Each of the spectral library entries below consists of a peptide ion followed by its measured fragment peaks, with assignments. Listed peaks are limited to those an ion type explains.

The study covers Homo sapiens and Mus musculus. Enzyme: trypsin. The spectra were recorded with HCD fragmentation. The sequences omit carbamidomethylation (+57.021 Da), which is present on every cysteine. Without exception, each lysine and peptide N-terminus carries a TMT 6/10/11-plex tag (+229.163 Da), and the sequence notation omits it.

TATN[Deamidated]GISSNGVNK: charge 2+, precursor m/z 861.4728
230.169 [999] (whole tag)
303.223 [102] (a1)
331.217 [183] (b1)
374.259 [49] (a2)
376.275 [224] (y1)
402.255 [182] (b2)
473.298 [42] (y2-NH3)
490.315 [238] (y2)
503.301 [80] (b3)
589.379 [45] (y3)
600.309 [71] (b4-H2O)
618.328 [498] (b4)
646.405 [106] (y4)
675.351 [171] (b5)
760.441 [176] (y5)
788.435 [147] (b6)
847.485 [97] (y6)
852.462 [79] (parent-H2O++)
852.957 [125] (parent-NH3++)
875.463 [68] (b7)
917.496 [49] (y7-NH3)
934.505 [129] (y7)
1076.548 [67] (b9)
1104.619 [256] (y9)
1133.547 [52] (b10)
1320.680 [72] (y11)
Confidence: 0.99